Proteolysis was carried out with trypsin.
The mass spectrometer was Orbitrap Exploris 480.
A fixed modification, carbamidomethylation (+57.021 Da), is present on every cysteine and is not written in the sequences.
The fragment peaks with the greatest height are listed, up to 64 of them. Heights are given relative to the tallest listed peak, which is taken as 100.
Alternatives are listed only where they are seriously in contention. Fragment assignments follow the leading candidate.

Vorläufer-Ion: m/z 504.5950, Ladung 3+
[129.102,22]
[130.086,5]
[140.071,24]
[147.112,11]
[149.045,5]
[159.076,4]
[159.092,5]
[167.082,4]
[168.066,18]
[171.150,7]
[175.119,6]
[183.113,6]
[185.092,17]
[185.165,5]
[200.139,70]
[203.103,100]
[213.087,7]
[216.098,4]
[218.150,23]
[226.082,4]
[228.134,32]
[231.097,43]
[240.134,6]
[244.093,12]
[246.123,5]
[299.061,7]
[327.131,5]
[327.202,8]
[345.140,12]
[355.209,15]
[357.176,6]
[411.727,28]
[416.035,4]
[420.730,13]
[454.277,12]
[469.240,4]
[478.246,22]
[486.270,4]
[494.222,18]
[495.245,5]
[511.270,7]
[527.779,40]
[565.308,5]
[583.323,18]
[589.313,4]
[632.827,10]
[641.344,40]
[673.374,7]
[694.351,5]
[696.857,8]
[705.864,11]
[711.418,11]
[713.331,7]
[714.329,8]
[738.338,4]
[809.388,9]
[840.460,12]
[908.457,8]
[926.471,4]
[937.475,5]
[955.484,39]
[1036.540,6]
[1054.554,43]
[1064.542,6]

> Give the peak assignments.
y1 +K at 147.112; y2 +A at 218.150; y3 +H at 355.209; y4 +V at 454.277; y5 +E at 583.323; y6 +K at 711.418; y7 +E at 840.460; y7++ at 420.730; y8 +D at 955.484; y8++ at 478.246; y9 +V at 1054.554; y9++ at 527.779; y11++ +NI at 641.344; y12++ +E at 705.864; b2 +TE at 231.097; b3 +N at 345.140; y1-H2O at 129.102; y1-NH3 at 130.086; y2-H2O at 200.139; y5-H2O at 565.308; y7-H2O++ at 411.727; y8-H2O at 937.475; y8-H2O++ at 469.240; y9-H2O at 1036.540; y11-NH3++ at 632.827; y12-H2O++ at 696.857; b2-H2O at 213.087; b3-H2O at 327.131; a2 at 203.103; int. EN-CO at 216.098; int. EN-H2O at 226.082; int. NI at 228.134; int. EN at 244.093; int. NIV at 327.202; int. ENI at 357.176

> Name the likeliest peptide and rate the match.
TENIVDEKEVHAK (confidence 99%)

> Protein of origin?
C3/C5 convertase (LOC127363596, A0A8C4EH92), residues 641 to 653.

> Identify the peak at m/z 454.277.
Identity of m/z 454.277: y4 - the last 4 residues (VHAK), charge 1+.

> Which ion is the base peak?
The m/z 203.103 peak is a2, meaning the first 2 residues (TE), charge 1+, minus CO.